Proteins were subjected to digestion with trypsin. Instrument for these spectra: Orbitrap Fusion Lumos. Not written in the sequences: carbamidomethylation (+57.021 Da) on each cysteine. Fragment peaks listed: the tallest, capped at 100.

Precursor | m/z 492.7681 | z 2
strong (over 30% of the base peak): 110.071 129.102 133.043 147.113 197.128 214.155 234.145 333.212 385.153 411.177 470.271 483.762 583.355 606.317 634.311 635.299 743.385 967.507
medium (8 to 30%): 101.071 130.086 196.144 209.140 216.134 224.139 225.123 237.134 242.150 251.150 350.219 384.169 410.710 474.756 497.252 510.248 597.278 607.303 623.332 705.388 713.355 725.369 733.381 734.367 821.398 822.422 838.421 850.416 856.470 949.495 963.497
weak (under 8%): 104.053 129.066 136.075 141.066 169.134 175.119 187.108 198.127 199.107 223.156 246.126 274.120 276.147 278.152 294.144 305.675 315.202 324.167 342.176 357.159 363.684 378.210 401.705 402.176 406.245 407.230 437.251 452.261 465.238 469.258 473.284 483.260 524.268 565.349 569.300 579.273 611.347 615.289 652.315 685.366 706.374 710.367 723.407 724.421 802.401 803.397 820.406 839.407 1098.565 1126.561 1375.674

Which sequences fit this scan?
  QLCLHVSK - very strong, 99%

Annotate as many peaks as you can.
a1+ at 101.07 | imm. H at 110.07 | y1-H2O+ at 129.10 | y1-NH3+ at 130.09 | imm. C(cam) at 133.04 | y1+ at 147.11 | internal VS at 187.11 | internal HV-CO at 209.14 | a2+ at 214.16 | y2-H2O+ at 216.13 | internal LH-CO at 223.16 | b2-H2O+ at 224.14 | b2-NH3+ at 225.12 | y2+ at 234.15 | internal HV at 237.13 | b2+ at 242.15 | internal LC-CO at 246.13 | internal LH at 251.15 | internal LC at 274.12 | y3-H2O+ at 315.20 | internal HVS at 324.17 | y3+ at 333.21 | internal LHV at 350.22 | y6-NH3++ at 363.68 | b3-H2O+ at 384.17 | b3-NH3+ at 385.15 | b3+ at 402.18 | b7-H2O++ at 410.71 | internal CLH at 411.18 | internal LHVS at 437.25 | y4-H2O+ at 452.26 | y4+ at 470.27 | prec-H2O++ at 483.76 | b4-H2O+ at 497.25 | internal CLHV at 510.25 | internal LCLH at 524.27 | y5-H2O+ at 565.35 | y5+ at 583.36 | b5-H2O+ at 634.31 | b5-NH3+ at 635.30 | y6-H2O+ at 725.37 | b6-H2O+ at 733.38 | b6-NH3+ at 734.37 | y6+ at 743.39 | b7-H2O+ at 820.41 | b7-NH3+ at 821.40 | b7+ at 838.42 | y7+ at 856.47

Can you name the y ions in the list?
y1, y2, y3, y4, y5, y6 and y7.

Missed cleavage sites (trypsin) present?
Count: 0.